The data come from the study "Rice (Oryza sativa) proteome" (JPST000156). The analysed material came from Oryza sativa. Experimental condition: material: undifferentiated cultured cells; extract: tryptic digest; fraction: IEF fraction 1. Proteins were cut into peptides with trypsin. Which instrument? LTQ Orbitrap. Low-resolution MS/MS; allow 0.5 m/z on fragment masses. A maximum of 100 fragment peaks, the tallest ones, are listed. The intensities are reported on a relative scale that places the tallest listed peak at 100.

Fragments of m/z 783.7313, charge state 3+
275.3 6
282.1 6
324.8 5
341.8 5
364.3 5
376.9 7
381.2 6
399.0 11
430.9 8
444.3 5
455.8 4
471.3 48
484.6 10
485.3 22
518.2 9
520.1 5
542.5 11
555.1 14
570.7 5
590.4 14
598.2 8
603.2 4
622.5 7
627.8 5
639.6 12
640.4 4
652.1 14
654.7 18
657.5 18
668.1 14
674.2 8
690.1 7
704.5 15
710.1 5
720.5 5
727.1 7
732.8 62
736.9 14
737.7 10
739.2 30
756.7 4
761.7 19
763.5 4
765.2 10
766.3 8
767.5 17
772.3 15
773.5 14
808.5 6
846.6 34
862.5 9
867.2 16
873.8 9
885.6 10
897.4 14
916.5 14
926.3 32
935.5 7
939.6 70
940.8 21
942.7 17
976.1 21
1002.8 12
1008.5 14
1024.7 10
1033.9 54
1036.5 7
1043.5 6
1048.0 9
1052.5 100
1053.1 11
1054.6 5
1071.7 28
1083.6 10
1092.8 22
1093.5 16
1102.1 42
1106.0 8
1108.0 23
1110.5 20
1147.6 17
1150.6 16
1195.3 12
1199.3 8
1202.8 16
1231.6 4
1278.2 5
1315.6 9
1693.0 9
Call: VALDVAEAQHLMEGLDWPGAVK
Confidence: confident, 99%
Other possibilities: none in contention
Mods: none
Elemental formula: C105H165N27O32S
Calculated mass: 2348.1835 Da
Precursor error: -4.8 ppm
Bond coverage: 14 of 21
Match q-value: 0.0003
Fragment matches: {"381.2": "b4-H2O", "471.3": "y5", "485.3": "y13+++", "518.2": "b10++", "657.5": "y6", "704.5": "b13++", "727.1": "y13++", "732.8": "b14++", "772.3": "y7", "846.6": "b16++", "885.6": "y8", "897.4": "b9", "926.3": "y17++", "939.6": "b17++", "942.7": "y9", "976.1": "y18++", "1024.7": "y19-H2O++", "1033.9": "y19++", "1052.5": "b20++", "1054.6": "y10-NH3", "1071.7": "y10", "1102.1": "b21++", "1147.6": "b11", "1202.8": "y11", "1315.6": "y12", "1693.0": "b16"}